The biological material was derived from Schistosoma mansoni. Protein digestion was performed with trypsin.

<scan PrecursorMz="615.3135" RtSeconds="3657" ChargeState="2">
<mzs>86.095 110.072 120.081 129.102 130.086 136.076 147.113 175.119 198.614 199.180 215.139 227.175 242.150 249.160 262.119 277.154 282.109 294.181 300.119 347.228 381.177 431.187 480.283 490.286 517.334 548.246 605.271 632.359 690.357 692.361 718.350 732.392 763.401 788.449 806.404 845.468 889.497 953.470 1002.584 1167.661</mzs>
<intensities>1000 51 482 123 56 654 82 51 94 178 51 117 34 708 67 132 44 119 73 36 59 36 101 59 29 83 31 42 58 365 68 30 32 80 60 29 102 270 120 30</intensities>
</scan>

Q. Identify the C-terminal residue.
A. That is lysine (K).

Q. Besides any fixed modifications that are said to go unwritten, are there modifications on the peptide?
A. No, there is none to report.

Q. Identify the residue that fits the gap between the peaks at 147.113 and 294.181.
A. The gap is 147.068, which matches phenylalanine (F), residue mass 147.068.

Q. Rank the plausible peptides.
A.
1. YIFNPDSVFK - 99%

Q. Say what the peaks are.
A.
| m/z | ion |
|---|---|
| 86.10 | imm(L/I) |
| 120.08 | imm(F) |
| 129.10 | y1-H2O |
| 130.09 | y1-NH3 |
| 136.08 | imm(Y) |
| 147.11 | y1 |
| 249.16 | a2 |
| 262.12 | internal-FN |
| 277.15 | b2 |
| 282.11 | internal-PDS-H2O |
| 294.18 | y2 |
| 300.12 | internal-PDS |
| 480.28 | y4 |
| 692.36 | y6 |
| 806.40 | y7 |
| 953.47 | y8 |